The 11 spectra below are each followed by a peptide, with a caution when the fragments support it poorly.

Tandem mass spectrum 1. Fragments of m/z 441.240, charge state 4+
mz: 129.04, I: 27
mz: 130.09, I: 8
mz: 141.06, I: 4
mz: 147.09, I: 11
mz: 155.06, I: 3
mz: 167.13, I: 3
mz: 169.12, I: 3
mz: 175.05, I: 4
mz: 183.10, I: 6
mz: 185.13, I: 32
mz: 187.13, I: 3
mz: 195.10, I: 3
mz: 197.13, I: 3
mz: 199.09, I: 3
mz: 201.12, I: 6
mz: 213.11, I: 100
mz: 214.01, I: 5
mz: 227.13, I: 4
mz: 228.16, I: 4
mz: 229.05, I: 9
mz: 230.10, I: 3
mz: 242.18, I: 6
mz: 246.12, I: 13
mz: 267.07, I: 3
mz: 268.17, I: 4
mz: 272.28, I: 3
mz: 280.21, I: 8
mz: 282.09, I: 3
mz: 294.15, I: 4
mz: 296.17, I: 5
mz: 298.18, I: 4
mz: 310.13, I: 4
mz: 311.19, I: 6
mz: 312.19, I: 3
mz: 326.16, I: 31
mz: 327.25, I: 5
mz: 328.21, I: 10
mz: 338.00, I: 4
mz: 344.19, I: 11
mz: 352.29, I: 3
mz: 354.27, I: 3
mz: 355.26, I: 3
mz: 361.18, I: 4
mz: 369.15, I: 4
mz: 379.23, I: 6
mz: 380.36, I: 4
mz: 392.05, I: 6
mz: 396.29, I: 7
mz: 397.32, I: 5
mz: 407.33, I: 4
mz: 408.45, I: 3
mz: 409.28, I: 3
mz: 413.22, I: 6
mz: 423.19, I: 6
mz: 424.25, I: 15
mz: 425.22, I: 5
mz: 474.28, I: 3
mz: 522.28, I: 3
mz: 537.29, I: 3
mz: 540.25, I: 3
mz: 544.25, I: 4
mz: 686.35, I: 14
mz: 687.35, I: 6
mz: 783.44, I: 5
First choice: KLS[+79.9663]LPTDLKPDLDVK, very likely
PTMs: phosphorylation on S3
Neutral mass: 1760.931 Da
Peak annotations:
147.09: y1
246.12: y2
361.18: y3
474.28: y4
686.35: y6
242.18: b2
522.28: b4
129.04: y1-H2O
229.05: y2-NH3
311.19: b3-H3PO4
424.25: b4-H3PO4
213.11: b4-H3PO4^2
369.15: b7-H3PO4^2
425.22: b4-H3PO4+i
687.35: y6+i

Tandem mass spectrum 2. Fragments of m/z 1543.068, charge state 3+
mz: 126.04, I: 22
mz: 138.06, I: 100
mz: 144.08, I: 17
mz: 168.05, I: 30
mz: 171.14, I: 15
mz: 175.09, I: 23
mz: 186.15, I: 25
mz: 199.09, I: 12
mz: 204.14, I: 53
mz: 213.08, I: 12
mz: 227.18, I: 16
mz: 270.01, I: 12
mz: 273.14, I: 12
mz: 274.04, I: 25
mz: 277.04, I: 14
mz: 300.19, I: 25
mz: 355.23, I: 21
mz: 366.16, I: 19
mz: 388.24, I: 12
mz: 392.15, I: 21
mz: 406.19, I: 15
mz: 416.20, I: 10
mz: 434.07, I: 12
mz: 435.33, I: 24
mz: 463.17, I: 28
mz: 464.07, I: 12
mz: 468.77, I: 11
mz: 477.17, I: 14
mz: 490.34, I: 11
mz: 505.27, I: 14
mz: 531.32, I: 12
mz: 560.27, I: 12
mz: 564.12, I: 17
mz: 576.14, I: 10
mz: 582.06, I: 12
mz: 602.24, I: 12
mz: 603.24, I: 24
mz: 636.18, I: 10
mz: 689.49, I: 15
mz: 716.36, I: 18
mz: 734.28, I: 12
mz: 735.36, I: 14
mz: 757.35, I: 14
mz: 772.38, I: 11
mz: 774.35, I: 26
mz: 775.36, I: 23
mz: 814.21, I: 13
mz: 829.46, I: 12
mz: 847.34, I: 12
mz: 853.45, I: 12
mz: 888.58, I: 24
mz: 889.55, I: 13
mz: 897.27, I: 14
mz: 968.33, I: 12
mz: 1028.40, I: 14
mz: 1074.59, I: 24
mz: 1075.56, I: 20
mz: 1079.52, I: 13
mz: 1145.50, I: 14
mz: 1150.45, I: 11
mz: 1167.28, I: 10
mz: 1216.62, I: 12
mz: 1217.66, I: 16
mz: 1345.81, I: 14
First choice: not identified
Neutral mass: 4626.182 Da

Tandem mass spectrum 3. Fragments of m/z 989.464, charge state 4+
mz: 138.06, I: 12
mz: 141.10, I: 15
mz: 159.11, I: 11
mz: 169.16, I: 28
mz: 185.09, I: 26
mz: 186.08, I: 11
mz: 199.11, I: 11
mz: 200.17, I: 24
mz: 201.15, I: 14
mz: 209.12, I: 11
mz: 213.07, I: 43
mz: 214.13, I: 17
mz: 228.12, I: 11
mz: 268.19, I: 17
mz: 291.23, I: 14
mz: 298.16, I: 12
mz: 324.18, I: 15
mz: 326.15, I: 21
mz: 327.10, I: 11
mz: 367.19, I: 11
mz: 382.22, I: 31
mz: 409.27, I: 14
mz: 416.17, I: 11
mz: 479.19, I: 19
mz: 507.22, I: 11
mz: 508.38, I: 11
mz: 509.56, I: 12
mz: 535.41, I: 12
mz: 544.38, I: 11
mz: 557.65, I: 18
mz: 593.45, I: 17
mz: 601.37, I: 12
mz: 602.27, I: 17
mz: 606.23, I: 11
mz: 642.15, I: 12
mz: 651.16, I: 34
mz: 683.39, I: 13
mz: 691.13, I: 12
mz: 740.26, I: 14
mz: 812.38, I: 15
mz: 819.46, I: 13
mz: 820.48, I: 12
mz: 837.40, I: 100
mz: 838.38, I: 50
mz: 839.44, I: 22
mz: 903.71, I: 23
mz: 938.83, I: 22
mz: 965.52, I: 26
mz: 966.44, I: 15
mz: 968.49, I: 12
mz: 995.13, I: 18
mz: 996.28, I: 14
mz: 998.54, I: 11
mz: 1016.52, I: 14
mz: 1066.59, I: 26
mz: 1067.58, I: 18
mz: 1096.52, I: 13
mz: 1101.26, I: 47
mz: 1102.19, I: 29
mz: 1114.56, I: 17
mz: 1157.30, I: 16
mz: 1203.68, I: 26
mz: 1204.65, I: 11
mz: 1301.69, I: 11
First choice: not identified
Neutral mass: 3953.827 Da

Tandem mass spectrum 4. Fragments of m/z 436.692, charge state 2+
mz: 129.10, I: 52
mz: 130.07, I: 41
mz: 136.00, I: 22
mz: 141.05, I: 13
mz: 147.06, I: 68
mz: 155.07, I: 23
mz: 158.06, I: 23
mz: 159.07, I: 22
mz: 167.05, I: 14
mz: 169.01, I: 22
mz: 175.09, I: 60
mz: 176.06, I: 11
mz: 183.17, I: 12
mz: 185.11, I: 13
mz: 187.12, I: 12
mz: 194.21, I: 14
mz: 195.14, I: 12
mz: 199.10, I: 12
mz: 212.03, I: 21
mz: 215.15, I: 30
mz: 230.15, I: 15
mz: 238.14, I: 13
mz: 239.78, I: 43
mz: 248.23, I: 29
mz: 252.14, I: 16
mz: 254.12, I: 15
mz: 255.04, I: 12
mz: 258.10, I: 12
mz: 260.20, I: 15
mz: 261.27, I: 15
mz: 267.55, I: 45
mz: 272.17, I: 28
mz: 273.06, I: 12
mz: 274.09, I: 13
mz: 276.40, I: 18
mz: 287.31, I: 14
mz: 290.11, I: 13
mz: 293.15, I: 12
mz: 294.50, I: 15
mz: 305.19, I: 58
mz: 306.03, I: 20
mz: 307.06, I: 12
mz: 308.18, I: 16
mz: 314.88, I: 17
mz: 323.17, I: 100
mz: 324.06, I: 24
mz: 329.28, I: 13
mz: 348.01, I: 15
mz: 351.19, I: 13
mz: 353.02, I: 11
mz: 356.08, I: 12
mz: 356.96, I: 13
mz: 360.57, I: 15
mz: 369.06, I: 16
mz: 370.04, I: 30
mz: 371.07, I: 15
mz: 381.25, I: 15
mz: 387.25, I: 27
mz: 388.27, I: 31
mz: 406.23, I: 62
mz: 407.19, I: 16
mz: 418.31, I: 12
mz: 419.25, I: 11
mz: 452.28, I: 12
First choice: EGS[+79.9663]LTGTK, very likely
PTMs: phosphorylation on S3
Neutral mass: 871.369 Da
Peak annotations:
147.06: y1
248.23: y2
305.19: y3
406.23: y4
187.12: b2
129.10: y1-H2O
169.01: b2-H2O
407.19: y4+i

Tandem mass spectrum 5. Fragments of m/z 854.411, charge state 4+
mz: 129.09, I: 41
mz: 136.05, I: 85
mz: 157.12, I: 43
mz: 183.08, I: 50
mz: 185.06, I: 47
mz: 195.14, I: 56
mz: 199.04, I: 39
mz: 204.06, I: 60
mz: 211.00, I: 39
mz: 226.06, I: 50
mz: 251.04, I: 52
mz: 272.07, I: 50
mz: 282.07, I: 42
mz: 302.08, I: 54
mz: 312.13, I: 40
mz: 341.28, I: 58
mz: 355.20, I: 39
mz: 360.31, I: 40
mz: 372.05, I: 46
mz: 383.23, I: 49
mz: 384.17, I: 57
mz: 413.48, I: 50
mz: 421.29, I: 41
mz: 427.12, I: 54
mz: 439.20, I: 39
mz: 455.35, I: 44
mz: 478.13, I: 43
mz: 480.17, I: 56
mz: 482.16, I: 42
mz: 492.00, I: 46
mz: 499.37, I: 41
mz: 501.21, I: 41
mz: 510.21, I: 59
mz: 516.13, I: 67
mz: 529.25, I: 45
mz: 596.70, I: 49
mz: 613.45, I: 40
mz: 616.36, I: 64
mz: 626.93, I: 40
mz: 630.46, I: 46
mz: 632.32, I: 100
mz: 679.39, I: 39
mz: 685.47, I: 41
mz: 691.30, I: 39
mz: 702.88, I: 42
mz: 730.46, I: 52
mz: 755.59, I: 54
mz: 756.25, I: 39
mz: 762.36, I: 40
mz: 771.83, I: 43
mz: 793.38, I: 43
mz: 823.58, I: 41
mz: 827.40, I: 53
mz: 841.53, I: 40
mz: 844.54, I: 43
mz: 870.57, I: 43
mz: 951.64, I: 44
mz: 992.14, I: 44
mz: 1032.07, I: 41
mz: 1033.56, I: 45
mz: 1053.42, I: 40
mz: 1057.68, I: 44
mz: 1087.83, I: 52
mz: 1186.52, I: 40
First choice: not identified
Neutral mass: 3413.615 Da

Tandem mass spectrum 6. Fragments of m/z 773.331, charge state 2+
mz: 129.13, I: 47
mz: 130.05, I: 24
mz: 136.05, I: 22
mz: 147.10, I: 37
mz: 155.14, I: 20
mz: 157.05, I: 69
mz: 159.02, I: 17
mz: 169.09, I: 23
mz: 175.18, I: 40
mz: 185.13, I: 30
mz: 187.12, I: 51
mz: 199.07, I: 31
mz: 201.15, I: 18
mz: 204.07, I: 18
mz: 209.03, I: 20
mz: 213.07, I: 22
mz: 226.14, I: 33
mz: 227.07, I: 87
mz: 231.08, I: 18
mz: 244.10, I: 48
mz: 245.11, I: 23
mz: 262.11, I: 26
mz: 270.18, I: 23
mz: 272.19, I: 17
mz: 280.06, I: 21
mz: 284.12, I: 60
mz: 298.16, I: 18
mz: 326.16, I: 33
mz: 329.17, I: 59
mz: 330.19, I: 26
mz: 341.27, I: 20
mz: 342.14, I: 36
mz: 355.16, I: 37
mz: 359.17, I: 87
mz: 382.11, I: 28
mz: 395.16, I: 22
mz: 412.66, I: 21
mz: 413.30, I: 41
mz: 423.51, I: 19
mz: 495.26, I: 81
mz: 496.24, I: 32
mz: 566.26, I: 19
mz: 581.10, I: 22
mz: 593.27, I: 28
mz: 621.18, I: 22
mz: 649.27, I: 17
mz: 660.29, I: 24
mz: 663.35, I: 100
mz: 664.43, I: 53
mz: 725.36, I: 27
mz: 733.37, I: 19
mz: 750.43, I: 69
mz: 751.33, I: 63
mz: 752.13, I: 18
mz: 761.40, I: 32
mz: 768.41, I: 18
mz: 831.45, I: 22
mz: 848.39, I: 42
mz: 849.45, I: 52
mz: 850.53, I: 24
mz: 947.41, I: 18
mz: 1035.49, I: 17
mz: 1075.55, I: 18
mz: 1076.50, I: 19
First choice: EGEGPEVSPAPS[+79.9663]PGR, near certain
PTMs: phosphorylation on S12
Neutral mass: 1544.647 Da
Peak annotations:
175.18: y1
329.17: y3
496.24: y4
593.27: y5
761.40: y7
848.39: y8
947.41: y9
1076.50: y10
187.12: b2
495.26: y5-H3PO4
566.26: y6-H3PO4
663.35: y7-H3PO4
750.43: y8-H3PO4
849.45: y9-H3PO4
1075.55: y11-H3PO4
169.09: b2-H2O
298.16: b3-H2O
355.16: b4-H2O
850.53: y9-H3PO4+i

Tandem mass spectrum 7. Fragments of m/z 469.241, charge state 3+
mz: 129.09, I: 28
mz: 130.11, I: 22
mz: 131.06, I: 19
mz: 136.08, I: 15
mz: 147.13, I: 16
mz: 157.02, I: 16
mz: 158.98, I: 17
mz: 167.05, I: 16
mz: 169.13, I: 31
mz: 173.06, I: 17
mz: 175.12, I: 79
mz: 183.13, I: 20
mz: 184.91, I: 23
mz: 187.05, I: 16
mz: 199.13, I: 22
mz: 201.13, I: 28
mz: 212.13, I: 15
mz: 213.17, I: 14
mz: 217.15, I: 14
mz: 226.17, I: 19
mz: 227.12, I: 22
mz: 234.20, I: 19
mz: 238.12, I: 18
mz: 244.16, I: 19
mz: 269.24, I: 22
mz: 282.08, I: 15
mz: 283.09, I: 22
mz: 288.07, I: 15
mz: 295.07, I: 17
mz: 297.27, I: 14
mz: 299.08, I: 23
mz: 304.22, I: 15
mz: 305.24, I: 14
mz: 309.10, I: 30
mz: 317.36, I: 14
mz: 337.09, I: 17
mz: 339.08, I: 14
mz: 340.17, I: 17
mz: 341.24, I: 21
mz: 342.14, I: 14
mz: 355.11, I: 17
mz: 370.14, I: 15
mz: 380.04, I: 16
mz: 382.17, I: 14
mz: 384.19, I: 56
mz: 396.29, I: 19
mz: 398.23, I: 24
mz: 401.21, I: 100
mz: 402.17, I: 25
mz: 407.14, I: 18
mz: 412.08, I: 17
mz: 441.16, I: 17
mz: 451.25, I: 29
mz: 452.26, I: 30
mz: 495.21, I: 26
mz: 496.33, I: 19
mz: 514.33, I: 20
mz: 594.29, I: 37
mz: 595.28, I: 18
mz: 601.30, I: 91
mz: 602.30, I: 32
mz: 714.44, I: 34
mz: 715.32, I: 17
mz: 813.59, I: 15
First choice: SAAS[+79.9663]PVVISIPER, very likely; else S[+79.9663]AASPVVISIPER, long shot
Positional isomers that this scan does not fully resolve.
PTMs: phosphorylation on S4
Neutral mass: 1404.701 Da
Peak annotations for the leading candidate:
175.12: y1
304.22: y2
401.21: y3
514.33: y4
601.30: y5
714.44: y6
158.98: b2
297.27: b6^2
384.19: y3-NH3
212.13: b3-H2O
495.21: b6-H3PO4
594.29: b7-H3PO4
402.17: y3+i
595.28: b7-H3PO4+i
602.30: y5+i
715.32: y6+i

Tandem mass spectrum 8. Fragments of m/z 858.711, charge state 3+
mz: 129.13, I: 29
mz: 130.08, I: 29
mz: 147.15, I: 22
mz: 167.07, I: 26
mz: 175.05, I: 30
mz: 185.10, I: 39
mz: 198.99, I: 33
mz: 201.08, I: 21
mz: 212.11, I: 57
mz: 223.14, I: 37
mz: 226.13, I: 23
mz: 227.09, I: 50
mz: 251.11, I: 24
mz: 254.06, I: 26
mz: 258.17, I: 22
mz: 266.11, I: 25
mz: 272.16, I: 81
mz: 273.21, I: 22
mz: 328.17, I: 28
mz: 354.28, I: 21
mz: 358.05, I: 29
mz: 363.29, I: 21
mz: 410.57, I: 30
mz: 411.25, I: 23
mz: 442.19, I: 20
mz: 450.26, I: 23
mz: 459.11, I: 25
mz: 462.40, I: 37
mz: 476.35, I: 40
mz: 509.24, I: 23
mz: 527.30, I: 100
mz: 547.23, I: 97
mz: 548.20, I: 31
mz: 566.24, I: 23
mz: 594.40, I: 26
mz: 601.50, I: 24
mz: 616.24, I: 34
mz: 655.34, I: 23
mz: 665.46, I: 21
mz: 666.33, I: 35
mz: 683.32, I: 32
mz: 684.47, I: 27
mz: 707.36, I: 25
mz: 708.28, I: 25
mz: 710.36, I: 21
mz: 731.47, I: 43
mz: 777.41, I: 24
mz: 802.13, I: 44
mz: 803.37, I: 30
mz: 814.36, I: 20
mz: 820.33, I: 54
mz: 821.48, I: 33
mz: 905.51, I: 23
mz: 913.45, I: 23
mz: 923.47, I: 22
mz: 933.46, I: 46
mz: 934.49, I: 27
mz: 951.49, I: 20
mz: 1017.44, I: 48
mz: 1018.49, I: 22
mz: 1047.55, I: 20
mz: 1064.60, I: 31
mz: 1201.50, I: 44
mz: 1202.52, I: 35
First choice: MPETNQLHLPNPSSQADS[+79.9663]PSSEK, very likely; else MPETNQLHLPNPSS[+79.9663]QADSPSSEK, long shot
Positional isomers that this scan does not fully resolve.
PTMs: phosphorylation on S18
Neutral mass: 2573.111 Da
Peak annotations for the leading candidate:
147.15: y1
363.29: y3
450.26: y4
547.23: y5
358.05: b3
459.11: b4
814.36: b7
951.49: b8
476.35: b8^2
1064.60: b9
129.13: y1-H2O
258.17: y2-H2O
616.24: y6-H3PO4
731.47: y7-H3PO4
1017.44: y10-H3PO4
509.24: y10-H3PO4^2
683.32: b6-H2O
933.46: b8-H2O
1047.55: b9-NH3
201.08: a2
923.47: a8
601.50: y12-H3PO4^2 or y11^2
548.20: y5+i
1018.49: y10-H3PO4+i

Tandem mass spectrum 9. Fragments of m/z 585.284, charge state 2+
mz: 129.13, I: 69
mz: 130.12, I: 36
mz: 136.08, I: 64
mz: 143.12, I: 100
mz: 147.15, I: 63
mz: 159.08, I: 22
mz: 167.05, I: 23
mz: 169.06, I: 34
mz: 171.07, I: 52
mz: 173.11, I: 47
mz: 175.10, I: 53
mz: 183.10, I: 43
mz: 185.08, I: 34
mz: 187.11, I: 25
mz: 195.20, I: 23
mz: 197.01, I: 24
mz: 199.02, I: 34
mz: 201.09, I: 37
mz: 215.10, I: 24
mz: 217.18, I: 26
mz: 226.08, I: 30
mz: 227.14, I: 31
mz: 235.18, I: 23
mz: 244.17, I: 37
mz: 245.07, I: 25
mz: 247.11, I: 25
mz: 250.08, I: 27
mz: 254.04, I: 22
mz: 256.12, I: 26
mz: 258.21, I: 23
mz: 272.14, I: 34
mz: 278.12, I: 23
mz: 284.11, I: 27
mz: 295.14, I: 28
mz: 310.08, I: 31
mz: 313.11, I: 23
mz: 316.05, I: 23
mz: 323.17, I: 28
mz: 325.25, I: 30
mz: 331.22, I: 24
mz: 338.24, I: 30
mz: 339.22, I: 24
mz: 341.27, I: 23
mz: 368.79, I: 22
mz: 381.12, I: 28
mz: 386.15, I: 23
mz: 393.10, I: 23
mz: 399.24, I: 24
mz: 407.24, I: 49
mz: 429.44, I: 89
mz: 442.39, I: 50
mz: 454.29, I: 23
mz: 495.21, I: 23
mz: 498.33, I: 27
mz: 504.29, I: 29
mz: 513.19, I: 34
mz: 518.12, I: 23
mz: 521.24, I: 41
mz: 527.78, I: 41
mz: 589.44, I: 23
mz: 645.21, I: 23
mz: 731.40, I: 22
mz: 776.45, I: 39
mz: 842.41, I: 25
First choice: GLTS[+79.9663]PINPYK, very likely
PTMs: phosphorylation on S4
Neutral mass: 1168.553 Da
Peak annotations:
147.15: y1
310.08: y2
407.24: y3
521.24: y4
731.40: y6
171.07: b2
272.14: b3
129.13: y1-H2O
254.04: b3-H2O
518.12: b5-H2O
842.41: b8-H2O
143.12: a2
244.17: a3
136.08: Y immonium

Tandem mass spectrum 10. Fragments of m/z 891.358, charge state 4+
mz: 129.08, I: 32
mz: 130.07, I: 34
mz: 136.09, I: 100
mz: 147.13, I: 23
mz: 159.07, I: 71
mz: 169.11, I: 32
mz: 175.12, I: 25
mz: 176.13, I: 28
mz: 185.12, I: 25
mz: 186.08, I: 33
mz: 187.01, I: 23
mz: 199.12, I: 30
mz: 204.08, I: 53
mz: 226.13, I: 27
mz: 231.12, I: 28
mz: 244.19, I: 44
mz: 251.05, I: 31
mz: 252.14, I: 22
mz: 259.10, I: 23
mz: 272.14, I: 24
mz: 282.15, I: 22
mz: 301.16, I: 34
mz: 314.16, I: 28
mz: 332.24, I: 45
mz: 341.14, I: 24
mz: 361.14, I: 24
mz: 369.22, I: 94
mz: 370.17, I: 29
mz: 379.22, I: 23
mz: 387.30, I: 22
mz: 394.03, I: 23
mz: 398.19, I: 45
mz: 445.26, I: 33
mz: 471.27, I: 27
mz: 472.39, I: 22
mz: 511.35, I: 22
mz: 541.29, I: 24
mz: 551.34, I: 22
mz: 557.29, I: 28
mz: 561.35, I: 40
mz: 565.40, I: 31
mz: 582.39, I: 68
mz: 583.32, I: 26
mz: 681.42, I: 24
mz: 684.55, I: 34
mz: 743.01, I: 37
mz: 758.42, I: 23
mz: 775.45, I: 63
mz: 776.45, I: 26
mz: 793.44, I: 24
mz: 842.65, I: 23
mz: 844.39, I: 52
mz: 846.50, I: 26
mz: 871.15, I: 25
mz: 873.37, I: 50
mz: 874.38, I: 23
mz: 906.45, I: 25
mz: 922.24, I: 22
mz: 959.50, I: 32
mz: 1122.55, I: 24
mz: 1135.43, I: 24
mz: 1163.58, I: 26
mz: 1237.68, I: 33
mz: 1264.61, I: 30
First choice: none found
Neutral mass: 3561.403 Da

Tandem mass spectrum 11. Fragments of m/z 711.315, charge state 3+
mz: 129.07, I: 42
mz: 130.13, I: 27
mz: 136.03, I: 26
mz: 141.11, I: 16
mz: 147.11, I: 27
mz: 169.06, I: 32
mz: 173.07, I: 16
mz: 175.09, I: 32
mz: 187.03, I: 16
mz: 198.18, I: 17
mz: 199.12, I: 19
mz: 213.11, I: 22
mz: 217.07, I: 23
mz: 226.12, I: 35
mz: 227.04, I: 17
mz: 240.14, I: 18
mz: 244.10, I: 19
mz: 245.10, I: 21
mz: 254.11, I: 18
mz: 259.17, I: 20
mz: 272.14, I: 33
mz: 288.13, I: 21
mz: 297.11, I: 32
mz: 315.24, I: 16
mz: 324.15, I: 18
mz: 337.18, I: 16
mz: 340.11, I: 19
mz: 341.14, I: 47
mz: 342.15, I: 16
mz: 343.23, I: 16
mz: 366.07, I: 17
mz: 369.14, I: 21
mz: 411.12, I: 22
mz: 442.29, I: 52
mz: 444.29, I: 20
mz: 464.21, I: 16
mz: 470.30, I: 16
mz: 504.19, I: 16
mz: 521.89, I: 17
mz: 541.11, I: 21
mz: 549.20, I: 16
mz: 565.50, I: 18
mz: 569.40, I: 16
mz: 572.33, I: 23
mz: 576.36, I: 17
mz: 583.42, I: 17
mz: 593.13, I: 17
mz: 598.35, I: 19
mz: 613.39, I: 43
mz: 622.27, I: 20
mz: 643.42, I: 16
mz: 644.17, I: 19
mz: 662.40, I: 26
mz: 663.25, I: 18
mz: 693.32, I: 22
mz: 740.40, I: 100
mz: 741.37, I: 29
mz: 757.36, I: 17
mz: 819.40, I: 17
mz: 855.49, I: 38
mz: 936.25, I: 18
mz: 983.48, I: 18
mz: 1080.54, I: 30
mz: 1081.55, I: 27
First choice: DEASS[+79.9663]PAQSVPQDPAQTAPR, likely; else DEAS[+79.9663]SPAQSVPQDPAQTAPR, long shot; else DEASSPAQS[+79.9663]VPQDPAQTAPR, long shot
Positional isomers that this scan does not fully resolve.
Neutral mass: 2130.923 Da
Peak annotations for the leading candidate:
175.09: y1
272.14: y2
343.23: y3
444.29: y4
572.33: y5
643.42: y6
740.40: y7
855.49: y8
983.48: y9
1080.54: y10
541.11: y10^2
245.10: b2
254.11: y2-H2O
936.25: b9-NH3
217.07: a2
288.13: a3
741.37: y7+i

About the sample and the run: Sample organism: Mus musculus. Note that the instrument was Orbitrap Fusion Lumos. Low-resolution MS/MS; allow 0.5 m/z on fragment masses.